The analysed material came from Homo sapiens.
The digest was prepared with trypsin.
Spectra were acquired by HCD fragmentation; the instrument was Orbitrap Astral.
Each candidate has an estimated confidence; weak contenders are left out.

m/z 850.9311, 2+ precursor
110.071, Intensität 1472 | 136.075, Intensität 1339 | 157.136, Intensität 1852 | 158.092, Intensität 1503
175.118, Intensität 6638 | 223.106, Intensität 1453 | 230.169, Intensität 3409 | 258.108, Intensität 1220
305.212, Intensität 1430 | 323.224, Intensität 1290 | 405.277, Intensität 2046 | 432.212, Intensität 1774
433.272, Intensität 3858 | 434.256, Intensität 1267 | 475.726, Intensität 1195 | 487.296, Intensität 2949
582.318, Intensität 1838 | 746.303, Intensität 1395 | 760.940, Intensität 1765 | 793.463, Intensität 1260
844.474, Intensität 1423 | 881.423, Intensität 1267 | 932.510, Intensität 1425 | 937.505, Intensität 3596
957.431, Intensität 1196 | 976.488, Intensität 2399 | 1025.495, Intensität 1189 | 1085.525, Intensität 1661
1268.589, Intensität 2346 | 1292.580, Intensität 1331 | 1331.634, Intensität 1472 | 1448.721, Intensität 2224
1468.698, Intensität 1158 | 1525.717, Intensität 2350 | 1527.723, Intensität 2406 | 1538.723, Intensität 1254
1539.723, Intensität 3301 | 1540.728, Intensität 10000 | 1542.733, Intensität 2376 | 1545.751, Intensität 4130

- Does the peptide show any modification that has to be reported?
  Yes, this peptide has a TMTpro tag on the N-terminus and carbamidomethylation on C4.

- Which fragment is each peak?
  immonium Y = 136.075 | y1-NH3 = 158.092 | y1 = 175.118 | intact tag = 305.212 | a1 = 405.277 | b1 = 433.272 | y4 = 487.296 | y8 = 976.488 | b6 = 1085.525 | y10 = 1268.589

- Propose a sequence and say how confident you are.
  [TMTpro]-QYEC[Carbamidomethyl]SLEQALR
ID confidence: 99%
Next best: -

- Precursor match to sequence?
  The m/z calculates to 850.9335, so the error is -2.8 ppm.

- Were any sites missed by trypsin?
  The peptide contains none.

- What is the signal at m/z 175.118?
  m/z 175.118, ion y1, the last residue (R), charge 1+.